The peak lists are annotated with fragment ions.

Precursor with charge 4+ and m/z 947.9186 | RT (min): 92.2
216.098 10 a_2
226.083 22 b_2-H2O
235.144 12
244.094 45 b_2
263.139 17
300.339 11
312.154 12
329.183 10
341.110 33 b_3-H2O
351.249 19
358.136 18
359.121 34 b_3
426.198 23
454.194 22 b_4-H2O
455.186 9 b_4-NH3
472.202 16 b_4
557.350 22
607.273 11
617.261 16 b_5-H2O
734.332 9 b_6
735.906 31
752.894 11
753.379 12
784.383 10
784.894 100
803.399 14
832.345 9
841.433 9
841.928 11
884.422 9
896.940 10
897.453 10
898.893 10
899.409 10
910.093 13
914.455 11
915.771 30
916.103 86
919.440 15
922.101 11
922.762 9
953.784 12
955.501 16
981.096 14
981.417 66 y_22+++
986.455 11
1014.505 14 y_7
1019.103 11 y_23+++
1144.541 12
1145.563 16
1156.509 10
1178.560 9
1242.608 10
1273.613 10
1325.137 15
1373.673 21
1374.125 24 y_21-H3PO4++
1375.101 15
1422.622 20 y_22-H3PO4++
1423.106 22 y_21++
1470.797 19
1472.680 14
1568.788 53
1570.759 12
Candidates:
1) ENDLYVLPPLQEEEK(+4)HS(ph)S(ph)EEEDEK(+4)EWQER(+6) (highly likely, 90%)
Mods: a SILAC label on K15, phosphorylation on S17, phosphorylation on S18, a SILAC label on K24 and a heavy SILAC label on R29
Elemental formula: C149[13C]6H226[2H]8N40O66P2
Calculated monoisotopic mass: 3787.6362 Da
Error: +2.4 ppm
Share of listed intensity explained: 30%
Bonds covered: 7 of 28
Organism: Homo sapiens
Order not fixed by the main ion series: E1-N2, Y5-V6, P9-D22, E23-R29

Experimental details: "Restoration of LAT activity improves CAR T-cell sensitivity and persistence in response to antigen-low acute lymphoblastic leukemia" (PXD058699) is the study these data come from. Sampled organism(s): Homo sapiens. The proteins had been digested by trypsin. Fragmentation by HCD; spectra measured on Q Exactive HF-X.